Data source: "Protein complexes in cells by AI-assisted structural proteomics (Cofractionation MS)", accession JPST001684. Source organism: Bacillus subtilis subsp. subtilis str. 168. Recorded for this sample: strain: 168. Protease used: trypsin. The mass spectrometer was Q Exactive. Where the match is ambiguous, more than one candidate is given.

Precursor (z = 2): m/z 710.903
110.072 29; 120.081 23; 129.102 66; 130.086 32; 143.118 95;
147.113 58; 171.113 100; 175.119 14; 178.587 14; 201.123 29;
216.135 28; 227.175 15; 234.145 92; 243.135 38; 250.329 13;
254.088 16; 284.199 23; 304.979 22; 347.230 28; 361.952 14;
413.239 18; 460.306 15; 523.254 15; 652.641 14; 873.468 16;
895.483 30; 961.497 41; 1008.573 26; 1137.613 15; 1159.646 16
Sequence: AVLELAGVADILSK with a sodium ion in place of a proton (+21.982 Da) (unlocalised)
ID confidence: 0.90
From protein: Small ribosomal subunit protein uS5 (rpsE, P21467); Neutral mass: 1419.791 Da
Peak assignments: 147.113 y1 +K, 234.145 y2 +S, 347.230 y3 +L, 460.306 y4 +I, 895.483 y9, 1008.573 y10 +L, 1137.613 y11 +E, 171.113 b2 +AV, 284.199 b3 +L, 413.239 b4 +E, 961.497 b10, 129.102 y1-H2O, 130.086 y1-NH3, 216.135 y2-H2O, 143.118 a2, 201.123 int(LS), 227.175 int(IL), 243.135 int(LE)